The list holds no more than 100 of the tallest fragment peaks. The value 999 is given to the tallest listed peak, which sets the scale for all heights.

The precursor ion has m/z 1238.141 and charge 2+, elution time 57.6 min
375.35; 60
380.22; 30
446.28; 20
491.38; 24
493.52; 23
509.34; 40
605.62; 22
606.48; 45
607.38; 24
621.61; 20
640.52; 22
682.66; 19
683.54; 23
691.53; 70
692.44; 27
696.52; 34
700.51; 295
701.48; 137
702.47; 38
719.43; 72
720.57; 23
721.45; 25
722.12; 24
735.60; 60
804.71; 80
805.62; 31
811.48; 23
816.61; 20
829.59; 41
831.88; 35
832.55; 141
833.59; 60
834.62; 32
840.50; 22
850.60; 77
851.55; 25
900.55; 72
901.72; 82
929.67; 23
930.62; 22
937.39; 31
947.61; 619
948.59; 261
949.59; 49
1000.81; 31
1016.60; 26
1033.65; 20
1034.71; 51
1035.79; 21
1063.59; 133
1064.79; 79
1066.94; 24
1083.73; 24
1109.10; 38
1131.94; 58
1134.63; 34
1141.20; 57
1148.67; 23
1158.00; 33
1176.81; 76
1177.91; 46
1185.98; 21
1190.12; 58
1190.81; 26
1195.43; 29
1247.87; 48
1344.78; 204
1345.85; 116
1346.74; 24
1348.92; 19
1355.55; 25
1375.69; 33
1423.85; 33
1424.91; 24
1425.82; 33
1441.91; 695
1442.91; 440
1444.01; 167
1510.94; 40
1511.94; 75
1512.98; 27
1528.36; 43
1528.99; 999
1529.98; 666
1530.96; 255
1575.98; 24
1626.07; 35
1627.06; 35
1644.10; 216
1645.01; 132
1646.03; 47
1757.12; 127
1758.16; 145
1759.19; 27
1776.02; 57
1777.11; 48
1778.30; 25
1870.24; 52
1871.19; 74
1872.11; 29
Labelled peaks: 375.35 -> y3 +SLR | 700.51 -> y6 +PLD | 829.59 -> y7 +E | 900.55 -> y8 +A | 1063.59 -> y9 +Y | 1176.81 -> y10 +L | 1247.87 -> y11 +A | 1344.78 -> y12 +P | 1441.91 -> y13 +P | 1528.99 -> y14 +S | 1644.10 -> y15 +D | 1757.12 -> y16 +L | 1870.24 -> y17 +L | 606.48 -> b6 | 719.43 -> b7 +L | 832.55 -> b8 +L | 947.61 -> b9 +D | 1034.71 -> b10 +S | 1575.98 -> b15 | 1776.02 -> b17 +AE | 682.66 -> y6-18 | 683.54 -> y6-17 | 811.48 -> y7-18 | 1423.85 -> y13-18 | 1510.94 -> y14-18 | 1511.94 -> y14-17 | 1626.07 -> y15-18 | 929.67 -> b9-18 | 1016.60 -> b10-18 | 691.53 -> a7 | 804.71 -> a8 | 607.38 -> b6 M+1 | 720.57 -> b7 M+1 | 833.59 -> b8 M+1 | 948.59 -> b9 M+1 | 1035.79 -> b10 M+1 | 1064.79 -> y9 M+1 | 1177.91 -> y10 M+1 | 1345.85 -> y12 M+1 | 1442.91 -> y13 M+1 | 1512.98 -> y14-17 M+1 | 1529.98 -> y14 M+1 | 1645.01 -> y15 M+1 | 1758.16 -> y16 M+1 | 1777.11 -> b17 M+1 | 1871.19 -> y17 M+1
Hits:
1. PPGPQELLDSPPALYAEPLDSLR (confidence 99%)
Modified residues: none; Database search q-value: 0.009; Protein: Docking protein 1 (DOK1, Q99704); Organism: Homo sapiens; Stretches of unproven order: P1-E6, P18-D20, S21-R23

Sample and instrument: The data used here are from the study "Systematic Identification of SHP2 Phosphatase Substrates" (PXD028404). The sample was prepared from Homo sapiens. The study identifies direct substrates of the tyrosine phosphatase SHP2 (PTPN11) by combining three phosphoproteomic experiments in SHP2-knockout HEK293 cells re-expressing wild-type or substrate-trapping (C459S/D425A) SHP2 after EGF stimulation. The experiments are pull-down of the trapping mutant complex, global phosphotyrosine profiling, and an in vitro dephosphorylation assay of vanadate-released trapped substrates. DOK1 pull-downs were used for validation. Conditions of this sample: strain: HEK293 SHP2 knockout; material: cells; genotype: wild-type SHP2; treatment: EGF. The protein sample was treated with trypsin for digestion. Which instrument and fragmentation? LTQ Orbitrap Velos and CID. Fragment tolerance: 0.5 m/z.